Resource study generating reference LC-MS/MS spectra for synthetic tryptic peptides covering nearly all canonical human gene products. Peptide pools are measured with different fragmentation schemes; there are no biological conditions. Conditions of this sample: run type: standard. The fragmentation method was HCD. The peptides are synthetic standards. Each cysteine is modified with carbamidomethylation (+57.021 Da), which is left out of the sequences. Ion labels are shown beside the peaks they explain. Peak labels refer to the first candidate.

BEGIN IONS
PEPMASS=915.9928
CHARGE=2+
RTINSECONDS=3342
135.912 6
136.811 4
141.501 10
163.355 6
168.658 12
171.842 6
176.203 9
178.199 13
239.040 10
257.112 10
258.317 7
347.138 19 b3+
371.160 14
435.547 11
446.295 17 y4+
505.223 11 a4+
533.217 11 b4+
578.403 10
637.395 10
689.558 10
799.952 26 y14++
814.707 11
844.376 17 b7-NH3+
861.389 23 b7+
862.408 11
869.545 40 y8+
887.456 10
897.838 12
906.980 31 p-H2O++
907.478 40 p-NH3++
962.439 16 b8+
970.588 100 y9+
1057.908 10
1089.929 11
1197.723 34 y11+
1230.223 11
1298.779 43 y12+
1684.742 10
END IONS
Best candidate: TMNWTNITPNLVSVLK, probable, 90%
Mods: none | Elemental formula: C82H135N21O24S | Calculated mass: 1829.9710 Da | Error: +0.1 ppm | Observed mass: 1829.971 Da | Order not fixed by the main ion series: T1-M2, N6-I7, P9-V12, S13-K16